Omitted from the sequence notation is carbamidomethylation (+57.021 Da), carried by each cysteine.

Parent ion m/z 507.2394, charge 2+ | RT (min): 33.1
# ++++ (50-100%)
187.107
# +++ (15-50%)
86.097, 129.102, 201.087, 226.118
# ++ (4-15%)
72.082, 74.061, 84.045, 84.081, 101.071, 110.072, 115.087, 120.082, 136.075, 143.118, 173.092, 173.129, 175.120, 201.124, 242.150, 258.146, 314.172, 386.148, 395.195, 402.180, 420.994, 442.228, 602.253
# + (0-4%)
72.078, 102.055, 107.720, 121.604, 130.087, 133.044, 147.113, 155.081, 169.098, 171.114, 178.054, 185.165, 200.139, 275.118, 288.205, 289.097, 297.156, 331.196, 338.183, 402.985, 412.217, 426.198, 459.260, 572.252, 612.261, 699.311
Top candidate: AELQCPQPA
Probability: 0.99
PTMs: only the fixed ones | Theoretical neutral mass: 1012.4648 Da | Precursor mass error: -0.5 ppm | Matched intensity: 65% | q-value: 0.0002 | Organism: Homo sapiens | Precursor neutral mass: 1012.464 Da | Termini: one end was not made by the enzyme
Ion assignments: 84.045 is immonium E-H2O, 86.097 is immonium L/I, 101.071 is immonium Q, 102.055 is immonium E, 133.044 is immonium C(cam), 169.098 is y2-H2O, 173.092 is a2, 187.107 is y2, 201.087 is b2, 226.118 is internal-PQ, 242.150 is internal-LQ, 289.097 is internal-QC, 297.156 is y3-H2O, 314.172 is b3, 386.148 is internal-QCP, 395.195 is y4-NH3, 402.180 is internal-LQC, 412.217 is y4, 442.228 is b4, 572.252 is y5, 602.253 is b5, 699.311 is b6

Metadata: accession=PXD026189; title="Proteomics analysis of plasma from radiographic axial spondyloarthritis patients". This sample is of Homo sapiens origin. Sample conditions: material: depleted plasma; treatment: adalimumab; clinical group: axial spondyloarthritis, responder. Protease for the digest: trypsin. Recorded on Q Exactive HF.